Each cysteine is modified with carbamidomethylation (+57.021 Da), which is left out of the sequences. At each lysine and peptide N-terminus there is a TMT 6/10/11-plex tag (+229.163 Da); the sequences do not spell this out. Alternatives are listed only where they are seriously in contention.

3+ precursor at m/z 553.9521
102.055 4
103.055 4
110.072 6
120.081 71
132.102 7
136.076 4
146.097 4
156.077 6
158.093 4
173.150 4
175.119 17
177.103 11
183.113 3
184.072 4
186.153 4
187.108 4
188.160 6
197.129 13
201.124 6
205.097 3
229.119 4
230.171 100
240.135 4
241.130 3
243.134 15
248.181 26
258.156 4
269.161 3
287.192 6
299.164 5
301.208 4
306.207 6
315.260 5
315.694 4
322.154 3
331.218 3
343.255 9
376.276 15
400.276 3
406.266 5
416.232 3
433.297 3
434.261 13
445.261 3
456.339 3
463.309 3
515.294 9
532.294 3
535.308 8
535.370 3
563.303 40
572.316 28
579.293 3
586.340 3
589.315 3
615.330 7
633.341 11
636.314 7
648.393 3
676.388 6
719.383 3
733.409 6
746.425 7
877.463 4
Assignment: GFEIGSGFGGTVM[Oxidation]R (99%)
Mods: oxidation on M13
Formula: C70[13C]4H115N18[15N]O22S
Theoretical neutral mass: 1658.8289 Da
Neutral mass: 1658.834 Da
Order not shown by the fragments: S6-G7, G10-V12
Annotation:
175.119	y1 +R
322.154	y2 +M[Oxidation]
579.293	y5 +GTV
636.314	y6 +G
287.192	b1 +G
434.261	b2 +F
563.303	b3 +E
676.388	b4 +I
733.409	b5 +G
877.463	b7 +SG
158.093	y1-NH3
258.156	y2-CH4SO
515.294	y5-CH4SO
572.316	y6-CH4SO
719.383	y7-CH4SO
406.266	a2
535.308	a3
648.393	a4
102.055	imm E
120.081	imm F
230.171	intact tag

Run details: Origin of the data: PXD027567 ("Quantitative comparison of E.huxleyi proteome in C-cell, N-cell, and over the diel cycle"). The sample was prepared from Emiliania huxleyi. The enzyme used for digestion was trypsin. How were the spectra acquired? On Q Exactive HF, using HCD.